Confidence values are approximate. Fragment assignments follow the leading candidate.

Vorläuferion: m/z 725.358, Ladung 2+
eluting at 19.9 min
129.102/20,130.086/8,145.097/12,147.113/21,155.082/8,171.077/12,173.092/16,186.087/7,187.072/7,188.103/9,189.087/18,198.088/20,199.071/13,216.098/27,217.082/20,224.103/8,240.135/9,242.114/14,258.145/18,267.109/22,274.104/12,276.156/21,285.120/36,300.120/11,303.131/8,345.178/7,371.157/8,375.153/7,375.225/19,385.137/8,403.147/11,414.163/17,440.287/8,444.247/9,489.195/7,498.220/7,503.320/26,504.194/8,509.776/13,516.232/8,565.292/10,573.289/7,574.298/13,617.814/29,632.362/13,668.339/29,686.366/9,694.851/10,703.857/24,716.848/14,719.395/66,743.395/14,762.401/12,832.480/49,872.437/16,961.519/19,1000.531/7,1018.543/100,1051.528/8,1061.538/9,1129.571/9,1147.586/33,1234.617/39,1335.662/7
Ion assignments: 147.113 (y1), 276.156 (y2), 375.225 (y3), 503.320 (y4), 632.362 (y5), 719.395 (y6), 832.480 (y7), 961.519 (y8), 1018.543 (y9), 509.776 (y9++), 1147.586 (y10), 574.298 (y10++), 1234.617 (y11), 617.814 (y11++), 1335.662 (y12), 668.339 (y12++), 216.098 (b2), 303.131 (b3), 489.195 (b5), 129.102 (y1-H2O), 130.086 (y1-NH3), 258.145 (y2-H2O), 1000.531 (y9-H2O), 1129.571 (y10-H2O), 565.292 (y10-H2O++), 198.088 (b2-H2O), 285.120 (b3-H2O), 414.163 (b4-H2O), 188.103 (a2), 716.848 (precursor-NH3++), 171.077 (internal-TS-H2O), 187.072 (internal-EG), 189.087 (internal-TS), 199.071 (internal-SE-H2O), 217.082 (internal-SE), 274.104 (internal-SEG), 345.178 (internal-SEK), 375.153 (internal-TSEG), 403.147 (internal-SEGE), 444.247 (internal-SEKV)
Shortlist:
1) [Carbamyl]-ATSEGEISEKVEK (90%)
Formula: C59H100N16O26 | Monoisotopic mass: 1448.6995 Da | Explained intensity: 76% | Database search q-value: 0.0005 | Residues whose order the peaks leave open: none

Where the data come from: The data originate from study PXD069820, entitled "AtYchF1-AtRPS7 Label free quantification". This sample is of Arabidopsis thaliana origin. Recorded for this sample: material: whole seedlings; time: 11 days old. The sample was digested using trypsin. For these measurements the instrument was Orbitrap Fusion Lumos and fragmentation was done by HCD.